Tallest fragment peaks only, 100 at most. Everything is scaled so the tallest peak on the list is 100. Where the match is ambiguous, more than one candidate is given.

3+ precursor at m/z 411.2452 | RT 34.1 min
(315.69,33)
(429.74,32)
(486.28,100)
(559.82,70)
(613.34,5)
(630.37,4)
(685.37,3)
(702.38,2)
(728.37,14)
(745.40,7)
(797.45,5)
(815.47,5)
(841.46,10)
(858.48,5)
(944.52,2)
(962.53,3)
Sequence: LFLLDEGIRR
Probability correct: 0.99
Mods: none; Molecular formula: C56H94N16O15; Precursor error: +4.3 ppm; Observed mass: 1230.714 Da; Order not fixed by the main ion series: E6-R10
What each peak is:
m/z 315.69: y_5^2
m/z 429.74: y_7^2
m/z 486.28: y_8^2
m/z 559.82: y_9^2
m/z 613.34: y_5-17
m/z 630.37: y_5
m/z 728.37: y_6-17
m/z 745.40: y_6
m/z 841.46: y_7-17
m/z 858.48: y_7

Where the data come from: The sample originates from Arabidopsis thaliana. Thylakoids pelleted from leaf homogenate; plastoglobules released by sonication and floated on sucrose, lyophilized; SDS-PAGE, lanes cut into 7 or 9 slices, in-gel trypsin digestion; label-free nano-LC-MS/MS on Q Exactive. Sample conditions: strain: Col-0; time: 2.5 weeks growth; medium: soil, 16 hour photoperiod. Proteolytic enzyme: trypsin. Acquisition was done on Q Exactive.